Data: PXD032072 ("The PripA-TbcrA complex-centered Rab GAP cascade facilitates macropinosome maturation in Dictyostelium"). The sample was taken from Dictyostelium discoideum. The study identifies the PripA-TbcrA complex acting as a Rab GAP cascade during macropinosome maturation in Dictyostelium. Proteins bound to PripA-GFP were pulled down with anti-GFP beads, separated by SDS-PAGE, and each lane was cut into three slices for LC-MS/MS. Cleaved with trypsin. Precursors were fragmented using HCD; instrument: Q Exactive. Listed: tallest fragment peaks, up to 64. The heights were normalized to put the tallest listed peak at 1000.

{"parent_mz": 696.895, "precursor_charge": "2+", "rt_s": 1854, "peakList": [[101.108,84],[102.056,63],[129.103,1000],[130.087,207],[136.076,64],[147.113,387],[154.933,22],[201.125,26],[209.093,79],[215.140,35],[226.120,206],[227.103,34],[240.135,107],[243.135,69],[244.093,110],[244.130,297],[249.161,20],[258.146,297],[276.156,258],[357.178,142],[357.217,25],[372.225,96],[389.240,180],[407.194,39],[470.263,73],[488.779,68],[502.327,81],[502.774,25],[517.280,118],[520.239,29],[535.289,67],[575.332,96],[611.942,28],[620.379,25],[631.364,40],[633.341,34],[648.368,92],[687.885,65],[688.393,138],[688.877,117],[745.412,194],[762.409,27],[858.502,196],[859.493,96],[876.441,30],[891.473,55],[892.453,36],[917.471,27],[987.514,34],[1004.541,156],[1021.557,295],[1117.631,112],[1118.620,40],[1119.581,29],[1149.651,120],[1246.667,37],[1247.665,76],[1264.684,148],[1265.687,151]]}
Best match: KDKYINELLEK - almost certain
Mods: none; Elemental formula: C63H105N15O20; Monoisotopic mass: 1391.7660 Da; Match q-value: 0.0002; Taxon: Dictyostelium discoideum; Neutral mass: 1391.775 Da
Explained peaks:
147.113	y1
276.156	y2
389.240	y3
502.327	y4
631.364	y5
745.412	y6
858.502	y7
1021.557	y8
1149.651	y9
575.332	y9^2+
1264.684	y10
244.130	b2
372.225	b3
535.289	b4
648.368	b5
762.409	b6
891.473	b7
1004.541	b8
502.774	b8^2+
1117.631	b9
1246.667	b10
129.103	y1-H2O
130.087	y1-NH3
258.146	y2-H2O
1247.665	y10-NH3
226.120	b2-H2O
227.103	b2-NH3
517.280	b4-H2O
987.514	b8-NH3
101.108	a1
620.379	a5
687.885	precursor-H2O^2+
215.140	internal EL-CO
243.135	internal EL
244.093	internal NE
357.178	internal INE
407.194	internal DKY
470.263	internal INEL
520.239	internal YINE
102.056	immonium E
136.076	immonium Y
1265.687	y10 M+1